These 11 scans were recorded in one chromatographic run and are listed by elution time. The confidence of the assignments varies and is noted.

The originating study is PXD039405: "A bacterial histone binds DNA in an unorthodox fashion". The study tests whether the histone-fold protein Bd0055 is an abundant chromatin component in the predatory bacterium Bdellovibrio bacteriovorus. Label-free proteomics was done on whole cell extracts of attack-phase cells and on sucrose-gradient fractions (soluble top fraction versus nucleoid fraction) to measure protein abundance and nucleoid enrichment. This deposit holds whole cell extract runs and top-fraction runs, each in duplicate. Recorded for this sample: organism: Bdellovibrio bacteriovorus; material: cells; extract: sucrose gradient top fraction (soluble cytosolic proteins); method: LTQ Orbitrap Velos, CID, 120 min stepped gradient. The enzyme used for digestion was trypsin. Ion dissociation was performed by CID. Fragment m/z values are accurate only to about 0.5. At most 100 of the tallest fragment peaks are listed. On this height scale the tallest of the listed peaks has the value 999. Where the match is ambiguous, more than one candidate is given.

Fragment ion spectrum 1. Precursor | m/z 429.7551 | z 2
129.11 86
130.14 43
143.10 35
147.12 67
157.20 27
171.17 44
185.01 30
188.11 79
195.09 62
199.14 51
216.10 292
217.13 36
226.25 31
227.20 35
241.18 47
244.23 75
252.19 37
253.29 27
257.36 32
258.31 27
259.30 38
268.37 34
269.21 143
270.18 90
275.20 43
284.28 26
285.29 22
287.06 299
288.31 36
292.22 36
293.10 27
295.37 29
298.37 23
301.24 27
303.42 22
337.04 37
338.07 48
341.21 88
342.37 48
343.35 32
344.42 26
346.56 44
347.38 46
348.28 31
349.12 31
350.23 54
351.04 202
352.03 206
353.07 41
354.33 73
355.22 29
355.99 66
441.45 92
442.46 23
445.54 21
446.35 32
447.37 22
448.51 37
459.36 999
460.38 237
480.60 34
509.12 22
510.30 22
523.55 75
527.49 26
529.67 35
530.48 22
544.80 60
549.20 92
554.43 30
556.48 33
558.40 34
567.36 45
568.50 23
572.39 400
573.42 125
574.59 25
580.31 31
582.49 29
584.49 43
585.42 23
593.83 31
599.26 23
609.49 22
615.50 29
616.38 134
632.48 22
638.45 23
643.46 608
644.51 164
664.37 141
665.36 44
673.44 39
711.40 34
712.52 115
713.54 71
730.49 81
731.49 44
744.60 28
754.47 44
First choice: NTAIPSKK - 0.95
Monoisotopic mass: 857.4971 Da
Cleavages seen: 5 of 7
Protein's organism: Bdellovibrio bacteriovorus
Ion assignments: 129.11: y1-H2O | 147.12: y1 | 188.11: a2 | 199.14: b2-NH3 | 216.10: b2 | 269.21: b3-H2O | 275.20: y2 | 287.06: b3 or y5++ | 459.36: y4 | 460.38: y4 isotope | 554.43: y5-H2O | 572.39: y5 | 573.42: y5 isotope | 643.46: y6 | 644.51: y6 isotope | 712.52: b7

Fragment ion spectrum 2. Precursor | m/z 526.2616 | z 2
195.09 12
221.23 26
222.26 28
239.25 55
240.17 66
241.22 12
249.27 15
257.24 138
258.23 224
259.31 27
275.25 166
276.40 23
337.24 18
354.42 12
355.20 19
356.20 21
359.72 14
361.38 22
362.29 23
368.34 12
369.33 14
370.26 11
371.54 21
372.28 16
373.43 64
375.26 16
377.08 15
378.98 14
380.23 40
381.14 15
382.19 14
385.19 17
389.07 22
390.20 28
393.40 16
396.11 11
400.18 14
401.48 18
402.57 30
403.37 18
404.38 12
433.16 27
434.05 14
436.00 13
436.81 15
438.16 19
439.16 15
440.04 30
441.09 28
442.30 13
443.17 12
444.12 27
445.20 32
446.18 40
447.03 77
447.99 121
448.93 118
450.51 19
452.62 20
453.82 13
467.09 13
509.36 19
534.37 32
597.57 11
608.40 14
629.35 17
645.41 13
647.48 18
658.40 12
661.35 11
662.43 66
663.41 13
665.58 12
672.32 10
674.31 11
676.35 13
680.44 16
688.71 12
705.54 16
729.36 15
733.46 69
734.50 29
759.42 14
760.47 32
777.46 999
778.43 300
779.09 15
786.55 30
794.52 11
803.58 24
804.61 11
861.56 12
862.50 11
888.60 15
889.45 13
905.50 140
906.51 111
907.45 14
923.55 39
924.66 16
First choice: TFREQDQK - 0.90
Monoisotopic mass: 1050.5094 Da
Cleavages seen: 5 of 7
Protein's organism: Bdellovibrio bacteriovorus
Ion assignments: 221.23: a2 | 257.24: y2-H2O | 258.23: y2-NH3 | 275.25: y2 | 390.20: y3 | 534.37: b4 | 662.43: b5 | 663.41: b5 isotope | 760.47: b6-NH3 | 777.46: b6 | 778.43: b6 isotope | 786.55: y6-NH3 | 803.58: y6 | 804.61: y6 isotope | 905.50: b7

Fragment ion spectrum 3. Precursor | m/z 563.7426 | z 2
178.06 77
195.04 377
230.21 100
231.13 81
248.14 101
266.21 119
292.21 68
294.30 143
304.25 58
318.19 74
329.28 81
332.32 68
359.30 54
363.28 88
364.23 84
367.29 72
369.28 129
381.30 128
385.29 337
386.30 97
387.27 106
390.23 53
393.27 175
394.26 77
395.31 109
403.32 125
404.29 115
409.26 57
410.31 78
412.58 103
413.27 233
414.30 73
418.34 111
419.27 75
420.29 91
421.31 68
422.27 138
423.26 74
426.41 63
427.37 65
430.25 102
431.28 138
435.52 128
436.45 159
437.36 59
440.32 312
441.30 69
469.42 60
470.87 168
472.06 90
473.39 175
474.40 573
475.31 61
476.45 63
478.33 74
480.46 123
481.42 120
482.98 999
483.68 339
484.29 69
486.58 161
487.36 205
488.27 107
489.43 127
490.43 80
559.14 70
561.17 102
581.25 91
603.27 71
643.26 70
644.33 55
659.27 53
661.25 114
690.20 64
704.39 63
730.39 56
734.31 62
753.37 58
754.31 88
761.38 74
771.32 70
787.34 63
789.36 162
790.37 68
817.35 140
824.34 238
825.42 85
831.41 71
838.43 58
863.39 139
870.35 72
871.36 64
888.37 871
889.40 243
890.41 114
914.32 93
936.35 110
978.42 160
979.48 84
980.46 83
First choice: no peptide assigned

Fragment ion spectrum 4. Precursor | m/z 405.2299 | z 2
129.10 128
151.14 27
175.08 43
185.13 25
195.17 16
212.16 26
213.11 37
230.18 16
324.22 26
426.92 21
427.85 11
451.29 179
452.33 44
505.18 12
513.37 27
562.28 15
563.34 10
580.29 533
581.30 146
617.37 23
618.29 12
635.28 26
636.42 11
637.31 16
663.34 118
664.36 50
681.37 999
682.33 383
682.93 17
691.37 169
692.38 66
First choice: unassigned

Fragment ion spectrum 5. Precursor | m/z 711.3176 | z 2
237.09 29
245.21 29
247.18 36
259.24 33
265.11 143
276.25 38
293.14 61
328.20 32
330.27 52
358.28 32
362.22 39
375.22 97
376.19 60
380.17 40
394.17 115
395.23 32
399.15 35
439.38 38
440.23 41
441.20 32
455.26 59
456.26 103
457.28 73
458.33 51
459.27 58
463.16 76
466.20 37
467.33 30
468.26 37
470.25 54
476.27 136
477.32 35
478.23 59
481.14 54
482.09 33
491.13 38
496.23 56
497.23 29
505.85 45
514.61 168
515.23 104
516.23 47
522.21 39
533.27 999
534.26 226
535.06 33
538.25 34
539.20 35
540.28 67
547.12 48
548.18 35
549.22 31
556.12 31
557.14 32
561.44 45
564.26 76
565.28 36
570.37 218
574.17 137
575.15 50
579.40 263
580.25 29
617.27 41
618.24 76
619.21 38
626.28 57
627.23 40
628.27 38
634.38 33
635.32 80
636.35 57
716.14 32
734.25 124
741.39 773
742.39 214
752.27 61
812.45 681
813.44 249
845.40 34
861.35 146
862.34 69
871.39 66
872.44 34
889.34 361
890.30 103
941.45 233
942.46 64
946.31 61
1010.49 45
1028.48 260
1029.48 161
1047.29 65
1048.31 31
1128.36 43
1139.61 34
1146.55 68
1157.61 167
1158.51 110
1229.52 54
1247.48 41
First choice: unknown

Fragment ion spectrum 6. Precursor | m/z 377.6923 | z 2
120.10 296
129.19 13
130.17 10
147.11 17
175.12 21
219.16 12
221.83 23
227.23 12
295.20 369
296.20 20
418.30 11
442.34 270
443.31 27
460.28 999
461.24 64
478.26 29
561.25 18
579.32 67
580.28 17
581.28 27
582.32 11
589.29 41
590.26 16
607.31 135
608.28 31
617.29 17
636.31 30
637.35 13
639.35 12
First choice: not identified

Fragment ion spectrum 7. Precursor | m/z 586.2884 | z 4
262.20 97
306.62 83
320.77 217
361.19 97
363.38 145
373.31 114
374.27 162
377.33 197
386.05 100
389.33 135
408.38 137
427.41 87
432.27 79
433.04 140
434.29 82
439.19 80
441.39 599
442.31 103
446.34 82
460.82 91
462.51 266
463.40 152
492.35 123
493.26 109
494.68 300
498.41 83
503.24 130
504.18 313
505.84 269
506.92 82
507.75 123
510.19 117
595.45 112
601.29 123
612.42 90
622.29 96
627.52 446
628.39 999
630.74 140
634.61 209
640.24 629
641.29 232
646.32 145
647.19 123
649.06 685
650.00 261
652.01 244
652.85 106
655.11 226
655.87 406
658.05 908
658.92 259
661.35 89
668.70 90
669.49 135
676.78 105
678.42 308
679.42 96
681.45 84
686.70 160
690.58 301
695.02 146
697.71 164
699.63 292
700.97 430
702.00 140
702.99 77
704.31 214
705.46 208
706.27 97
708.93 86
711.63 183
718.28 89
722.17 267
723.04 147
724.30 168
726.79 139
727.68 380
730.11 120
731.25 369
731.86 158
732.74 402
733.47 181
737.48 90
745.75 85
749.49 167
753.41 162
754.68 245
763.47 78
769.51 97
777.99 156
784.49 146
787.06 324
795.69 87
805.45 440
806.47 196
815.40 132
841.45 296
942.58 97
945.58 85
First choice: not identified

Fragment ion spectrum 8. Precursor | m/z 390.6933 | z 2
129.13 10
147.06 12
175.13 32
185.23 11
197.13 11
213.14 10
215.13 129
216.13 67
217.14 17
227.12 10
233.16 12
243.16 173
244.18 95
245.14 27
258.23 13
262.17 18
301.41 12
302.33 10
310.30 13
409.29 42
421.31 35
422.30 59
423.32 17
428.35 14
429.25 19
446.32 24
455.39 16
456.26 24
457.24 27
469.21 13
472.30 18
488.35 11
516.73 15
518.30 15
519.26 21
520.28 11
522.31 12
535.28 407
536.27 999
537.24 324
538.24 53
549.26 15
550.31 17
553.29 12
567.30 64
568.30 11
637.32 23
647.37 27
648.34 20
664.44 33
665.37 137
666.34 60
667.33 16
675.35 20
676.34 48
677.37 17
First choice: LEEFSGV - 0.85
Monoisotopic mass: 779.3701 Da
Cleavages seen: 4 of 6
Ion assignments: 175.13: y2 | 215.13: a2 | 243.16: b2 | 409.29: y4 | 519.26: b4

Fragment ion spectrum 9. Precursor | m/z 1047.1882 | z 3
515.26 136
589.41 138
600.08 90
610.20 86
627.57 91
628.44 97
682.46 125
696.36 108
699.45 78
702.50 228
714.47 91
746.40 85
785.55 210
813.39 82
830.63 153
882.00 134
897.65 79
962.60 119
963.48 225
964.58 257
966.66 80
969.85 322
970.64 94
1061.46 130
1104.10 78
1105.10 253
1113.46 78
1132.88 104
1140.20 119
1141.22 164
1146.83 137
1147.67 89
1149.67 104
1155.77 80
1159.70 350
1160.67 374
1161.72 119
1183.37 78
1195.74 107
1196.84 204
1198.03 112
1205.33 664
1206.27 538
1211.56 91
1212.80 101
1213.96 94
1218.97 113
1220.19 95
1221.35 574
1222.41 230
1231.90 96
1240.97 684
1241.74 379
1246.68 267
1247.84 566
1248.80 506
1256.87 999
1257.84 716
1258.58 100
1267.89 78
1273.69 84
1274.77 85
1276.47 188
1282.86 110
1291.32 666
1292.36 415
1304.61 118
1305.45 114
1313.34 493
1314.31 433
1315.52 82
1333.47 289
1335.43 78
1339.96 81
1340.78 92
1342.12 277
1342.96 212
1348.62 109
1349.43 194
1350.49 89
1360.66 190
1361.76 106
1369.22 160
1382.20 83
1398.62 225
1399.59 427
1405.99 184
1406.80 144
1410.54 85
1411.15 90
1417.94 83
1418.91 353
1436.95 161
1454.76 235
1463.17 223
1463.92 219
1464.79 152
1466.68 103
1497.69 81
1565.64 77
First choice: none found

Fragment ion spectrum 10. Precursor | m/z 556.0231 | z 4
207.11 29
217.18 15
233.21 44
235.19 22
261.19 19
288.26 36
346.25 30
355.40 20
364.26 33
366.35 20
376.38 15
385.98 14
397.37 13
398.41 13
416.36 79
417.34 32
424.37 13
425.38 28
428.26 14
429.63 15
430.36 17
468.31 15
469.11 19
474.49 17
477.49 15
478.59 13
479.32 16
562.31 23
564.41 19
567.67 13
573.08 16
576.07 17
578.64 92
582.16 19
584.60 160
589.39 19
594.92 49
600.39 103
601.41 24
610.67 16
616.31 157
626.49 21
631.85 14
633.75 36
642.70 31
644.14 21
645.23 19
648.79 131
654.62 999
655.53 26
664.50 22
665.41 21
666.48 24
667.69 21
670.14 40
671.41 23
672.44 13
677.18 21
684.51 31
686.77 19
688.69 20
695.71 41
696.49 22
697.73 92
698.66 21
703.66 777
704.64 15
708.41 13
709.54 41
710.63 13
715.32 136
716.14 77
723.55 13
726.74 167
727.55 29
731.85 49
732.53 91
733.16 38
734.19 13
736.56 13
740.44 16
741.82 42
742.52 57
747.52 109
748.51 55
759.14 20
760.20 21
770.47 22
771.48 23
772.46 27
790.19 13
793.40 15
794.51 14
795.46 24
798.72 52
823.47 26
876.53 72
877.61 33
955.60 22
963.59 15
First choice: LFDLHIDTVTNNEFHSYR - 0.90
Monoisotopic mass: 2220.0600 Da
Cleavages seen: 7 of 17
Protein's organism: Bdellovibrio bacteriovorus
Ion assignments: 233.21: a2 | 562.31: y4 | 578.64: b10++ or y14+++ | 584.60: y9++ | 616.31: y15+++ | 633.75: y10++ | 654.62: y16+++ | 697.73: y17-H2O+++ or y17-NH3+++ | 703.66: y17+++ | 741.82: y12++ | 955.60: b8

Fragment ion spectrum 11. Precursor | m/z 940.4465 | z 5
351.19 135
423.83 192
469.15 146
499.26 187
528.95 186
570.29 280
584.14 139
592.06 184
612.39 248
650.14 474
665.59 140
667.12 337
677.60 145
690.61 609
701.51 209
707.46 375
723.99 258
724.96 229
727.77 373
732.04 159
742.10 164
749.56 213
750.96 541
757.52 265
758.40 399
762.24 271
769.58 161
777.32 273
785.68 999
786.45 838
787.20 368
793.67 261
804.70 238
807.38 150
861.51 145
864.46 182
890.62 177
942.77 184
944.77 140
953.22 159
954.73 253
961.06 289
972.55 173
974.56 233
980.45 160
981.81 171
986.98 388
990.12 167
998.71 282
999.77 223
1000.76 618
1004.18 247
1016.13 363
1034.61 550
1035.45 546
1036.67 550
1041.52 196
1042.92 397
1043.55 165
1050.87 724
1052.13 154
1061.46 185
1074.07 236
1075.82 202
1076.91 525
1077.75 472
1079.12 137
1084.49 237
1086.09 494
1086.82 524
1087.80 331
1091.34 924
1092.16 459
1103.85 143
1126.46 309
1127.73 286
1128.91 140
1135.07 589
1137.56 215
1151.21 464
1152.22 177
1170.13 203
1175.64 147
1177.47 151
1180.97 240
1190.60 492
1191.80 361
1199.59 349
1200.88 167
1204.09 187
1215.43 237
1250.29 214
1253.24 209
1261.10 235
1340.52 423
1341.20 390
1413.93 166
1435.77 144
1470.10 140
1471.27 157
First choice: TLNRM(+15.99)MAGFISAWTLILTAC(+57.02)GGGGLEGGDYSSNAPASPEPTYYGK - 0.25 or EIQDLYPVNQEMIWLNNC(+57.02)GTTPC(+57.02)NVHTIQAIGEYLEGYSK - 0.10
Different peptides fit this precursor.
Ion assignments under the best match: 1041.52: y9